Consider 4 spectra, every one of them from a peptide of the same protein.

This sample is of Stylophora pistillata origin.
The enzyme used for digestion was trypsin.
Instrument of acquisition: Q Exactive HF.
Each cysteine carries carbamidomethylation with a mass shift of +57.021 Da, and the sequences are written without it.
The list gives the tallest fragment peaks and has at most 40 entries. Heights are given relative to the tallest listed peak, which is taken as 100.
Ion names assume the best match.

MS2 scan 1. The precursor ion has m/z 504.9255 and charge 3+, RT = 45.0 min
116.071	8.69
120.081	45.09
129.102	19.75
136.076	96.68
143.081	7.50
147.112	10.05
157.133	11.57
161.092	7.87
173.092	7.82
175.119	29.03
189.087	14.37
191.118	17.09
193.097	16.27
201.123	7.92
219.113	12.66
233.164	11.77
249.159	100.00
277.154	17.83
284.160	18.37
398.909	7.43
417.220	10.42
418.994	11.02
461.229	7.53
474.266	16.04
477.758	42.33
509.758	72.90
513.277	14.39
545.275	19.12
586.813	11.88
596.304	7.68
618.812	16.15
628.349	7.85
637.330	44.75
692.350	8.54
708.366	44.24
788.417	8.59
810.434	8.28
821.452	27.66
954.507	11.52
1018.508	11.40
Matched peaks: 175.119 is y1 | 417.220 is y4 | 692.350 is y6 | 461.229 is y8^2 | 1018.508 is y9 | 509.758 is y9^2 | 545.275 is y10^2 | 618.812 is y11^2 | 277.154 is b2 | 628.349 is y6-CH4SO | 954.507 is y9-CH4SO | 477.758 is y9-CH4SO^2 | 513.277 is y10-CH4SO^2 | 586.813 is y11-CH4SO^2 | 249.159 is a2 | 191.118 is internal-FA-CO | 219.113 is internal-FA | 120.081 is immonium F | 136.076 is immonium Y
Peptide call: YIFAPTQM[+15.9949]KGNAR
Probability: 99%
Other contenders: none found

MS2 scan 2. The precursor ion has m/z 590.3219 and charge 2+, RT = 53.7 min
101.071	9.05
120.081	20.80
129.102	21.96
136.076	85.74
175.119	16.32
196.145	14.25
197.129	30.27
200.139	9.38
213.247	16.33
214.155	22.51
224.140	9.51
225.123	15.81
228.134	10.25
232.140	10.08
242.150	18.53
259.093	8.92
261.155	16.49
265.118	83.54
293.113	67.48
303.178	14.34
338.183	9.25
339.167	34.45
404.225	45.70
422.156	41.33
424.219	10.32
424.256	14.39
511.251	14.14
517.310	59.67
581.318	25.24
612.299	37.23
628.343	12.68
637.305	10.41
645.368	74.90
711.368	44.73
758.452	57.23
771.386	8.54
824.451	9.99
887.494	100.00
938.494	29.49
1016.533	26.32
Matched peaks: 261.155 is y2 | 424.219 is y3 | 511.251 is y4 | 612.299 is y5 | 711.368 is y6 | 824.451 is y7 | 938.494 is y8 | 242.150 is b2 | 129.102 is y1-H2O | 224.140 is b2-H2O | 225.123 is b2-NH3 | 338.183 is b3-H2O | 339.167 is b3-NH3 | 101.071 is a1 | 214.155 is a2 | 581.318 is precursor-H2O^2 | 136.076 is immonium Y
Peptide call: QLNIVTSYNK
Probability: 99%
Other contenders: none found
Probably mixed in: YEELQITAGR (2+), giving 175.119 is y1 | 232.140 is y2 | 293.113 is b2 | 303.178 is y3 | 404.225 is y4 | 422.156 is b3 | 517.310 is y5 | 645.368 is y6 | 758.452 is y7 | 887.494 is y8 | 1016.533 is y9

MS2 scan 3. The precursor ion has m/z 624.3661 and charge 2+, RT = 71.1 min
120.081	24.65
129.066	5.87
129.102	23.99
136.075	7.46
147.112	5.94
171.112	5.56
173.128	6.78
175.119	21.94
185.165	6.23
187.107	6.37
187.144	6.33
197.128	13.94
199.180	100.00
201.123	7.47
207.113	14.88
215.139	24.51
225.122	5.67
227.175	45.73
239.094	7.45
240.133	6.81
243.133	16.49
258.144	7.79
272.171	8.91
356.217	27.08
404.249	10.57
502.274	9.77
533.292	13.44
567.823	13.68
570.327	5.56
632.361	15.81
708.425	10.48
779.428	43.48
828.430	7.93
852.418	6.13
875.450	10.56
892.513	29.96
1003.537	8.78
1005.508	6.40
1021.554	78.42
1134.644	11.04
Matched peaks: 147.112 is y1 | 404.249 is y3 | 533.292 is y4 | 632.361 is y5 | 779.428 is y6 | 892.513 is y7 | 1021.554 is y8 | 1134.644 is y9 | 567.823 is y9^2 | 227.175 is b2 | 356.217 is b3 | 129.102 is y1-H2O | 258.144 is y2-H2O | 1003.537 is y8-H2O | 502.274 is y8-H2O^2 | 199.180 is a2 | 215.139 is internal-IE-CO | 225.122 is internal-IE-H2O | 243.133 is internal-IE | 120.081 is immonium F
Peptide call: IIEIFVEKEK
Probability: 99%
Other contenders: none found

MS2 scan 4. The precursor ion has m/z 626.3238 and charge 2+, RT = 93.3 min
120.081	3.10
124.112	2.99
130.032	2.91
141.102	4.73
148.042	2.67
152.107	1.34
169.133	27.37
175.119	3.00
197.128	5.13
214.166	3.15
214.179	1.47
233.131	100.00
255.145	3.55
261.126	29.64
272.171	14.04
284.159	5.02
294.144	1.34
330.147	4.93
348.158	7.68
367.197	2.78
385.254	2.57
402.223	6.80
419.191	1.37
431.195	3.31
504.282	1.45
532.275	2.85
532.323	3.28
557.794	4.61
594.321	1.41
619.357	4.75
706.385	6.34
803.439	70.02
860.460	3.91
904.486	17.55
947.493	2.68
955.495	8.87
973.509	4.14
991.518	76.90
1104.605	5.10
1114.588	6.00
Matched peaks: 175.119 is y1 | 272.171 is y2 | 385.254 is y3 | 532.323 is y4 | 619.357 is y5 | 706.385 is y6 | 803.439 is y7 | 402.223 is y7^2 | 904.486 is y8 | 991.518 is y9 | 1104.605 is y10 | 261.126 is b2 | 348.158 is b3 | 255.145 is y2-NH3 | 973.509 is y9-H2O | 197.128 is b2-CH4SO | 284.159 is b3-CH4SO | 330.147 is b3-H2O | 431.195 is b4-H2O | 233.131 is a2 | 594.321 is precursor-CH4SO^2 | 419.191 is internal-PSSF | 532.275 is internal-PSSFI | 120.081 is immonium F
Peptide call: M[+15.9949]ISTPSSFIPR
Probability: 99%
Other contenders: none found

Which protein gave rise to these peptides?
Vitellogenin (AWC38_SpisGene2954, A0A2B4SSW5).